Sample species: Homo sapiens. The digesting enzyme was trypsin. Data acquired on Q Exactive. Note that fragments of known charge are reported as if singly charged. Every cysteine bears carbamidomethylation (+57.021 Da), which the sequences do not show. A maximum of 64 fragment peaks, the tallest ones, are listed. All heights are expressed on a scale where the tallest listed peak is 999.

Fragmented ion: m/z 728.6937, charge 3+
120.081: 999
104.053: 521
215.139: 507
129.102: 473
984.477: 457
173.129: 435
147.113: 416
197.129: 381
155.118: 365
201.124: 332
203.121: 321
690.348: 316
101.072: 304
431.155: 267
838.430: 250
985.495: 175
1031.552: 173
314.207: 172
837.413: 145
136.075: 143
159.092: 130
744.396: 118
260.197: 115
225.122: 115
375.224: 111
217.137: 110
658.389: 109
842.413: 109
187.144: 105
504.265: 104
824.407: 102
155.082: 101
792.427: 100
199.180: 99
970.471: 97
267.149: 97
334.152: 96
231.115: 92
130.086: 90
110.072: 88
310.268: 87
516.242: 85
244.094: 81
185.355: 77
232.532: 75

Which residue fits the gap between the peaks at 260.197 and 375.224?
Measured gap 115.027 versus residue mass 115.027: a match to aspartate (D).

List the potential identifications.
EIQDKLDQMVFFWEDIK
Assignment confidence: very strong
Not ruled out: none close

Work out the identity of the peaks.
imm F at 120.081, imm M at 104.053, a2 at 215.139, y1-H2O at 129.102, y7 at 984.477, y1 at 147.113, internal-MV-CO at 203.121, y5 at 690.348, imm Q at 101.072, internal-WED at 431.155, y6 at 837.413, imm W at 159.092, y2 at 260.197, b2-H2O at 225.122, y3 at 375.224, b7 at 842.413, y4 at 504.265, b7-H2O at 824.407, b8 at 970.471, internal-FW at 334.152, internal-MV at 231.115, y1-NH3 at 130.086, internal-QD at 244.094